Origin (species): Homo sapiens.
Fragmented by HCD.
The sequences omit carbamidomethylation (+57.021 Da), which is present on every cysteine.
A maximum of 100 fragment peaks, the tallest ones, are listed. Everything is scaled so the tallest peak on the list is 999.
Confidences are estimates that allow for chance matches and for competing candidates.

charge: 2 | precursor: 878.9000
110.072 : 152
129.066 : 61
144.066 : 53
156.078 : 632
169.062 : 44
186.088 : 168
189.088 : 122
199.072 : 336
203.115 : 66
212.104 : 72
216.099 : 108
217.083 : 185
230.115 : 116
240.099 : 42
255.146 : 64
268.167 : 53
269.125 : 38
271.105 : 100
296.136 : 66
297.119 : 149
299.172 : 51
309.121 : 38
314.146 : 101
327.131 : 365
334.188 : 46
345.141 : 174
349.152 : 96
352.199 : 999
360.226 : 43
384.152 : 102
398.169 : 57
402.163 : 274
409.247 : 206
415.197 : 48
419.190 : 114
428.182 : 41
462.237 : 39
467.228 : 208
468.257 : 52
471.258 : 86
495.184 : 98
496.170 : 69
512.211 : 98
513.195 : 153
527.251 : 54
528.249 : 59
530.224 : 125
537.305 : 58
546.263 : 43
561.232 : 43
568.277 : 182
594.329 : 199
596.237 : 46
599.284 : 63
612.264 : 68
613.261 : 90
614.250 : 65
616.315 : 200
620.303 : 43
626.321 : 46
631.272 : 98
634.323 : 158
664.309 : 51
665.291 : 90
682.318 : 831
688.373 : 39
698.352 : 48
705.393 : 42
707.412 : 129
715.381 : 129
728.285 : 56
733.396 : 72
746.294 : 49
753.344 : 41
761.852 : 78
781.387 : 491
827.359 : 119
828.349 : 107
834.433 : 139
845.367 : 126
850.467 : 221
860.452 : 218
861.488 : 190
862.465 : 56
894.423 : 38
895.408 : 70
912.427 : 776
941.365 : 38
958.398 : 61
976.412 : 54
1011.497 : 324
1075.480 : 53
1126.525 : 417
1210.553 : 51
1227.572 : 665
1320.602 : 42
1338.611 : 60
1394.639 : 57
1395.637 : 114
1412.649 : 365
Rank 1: DTQGQTDVMVNTDPVH (0.99)
Modified residues: none
Elemental formula: C71H113N21O29S
Error: +6.9 ppm
Backbone bonds with an ion: 14 of 15
Observed mass: 1755.785 Da
Order not fixed by the main ion series: D1-T2
Fragment ions: y3+ = 352.199, y6+ = 682.318, y8+ = 912.427, y11+ = 1227.572, y1+ = 156.078, y7+ = 781.387, y10+ = 1126.525, b3-H2O+ = 327.131, y13+ = 1412.649, b2-H2O+ = 199.072, y9+ = 1011.497, b4+ = 402.163, y4+ = 467.228, b2+ = 217.083, y5+ = 568.277, b3+ = 345.141, internal QG = 186.088, b5-NH3+ = 513.195, imm. H = 110.072, b8+ = 845.367, b5+ = 530.224, a2+ = 189.088, b8-H2O+ = 827.359, internal TQ = 230.115, y13-NH3+ = 1395.637, internal NT = 216.099, b4-H2O+ = 384.152, internal QGQ = 314.146, b6+ = 631.272, b5-H2O+ = 512.211, b6-H2O+ = 613.261, y6-NH3+ = 665.291, y14-H2O++ = 761.852, internal TQ-H2O = 212.104, y8-NH3+ = 895.408, b6-NH3+ = 614.250, y2+ = 255.146, b9-H2O+ = 958.398, y12-NH3+ = 1338.611, y13-H2O+ = 1394.639, b7-H2O+ = 728.285, b9+ = 976.412, b10+ = 1075.480, y6-H2O+ = 664.309, y11-NH3+ = 1210.553, b7+ = 746.294, internal TQGQ = 415.197, y3-H2O+ = 334.188, internal NTDP = 428.182, y8-H2O+ = 894.423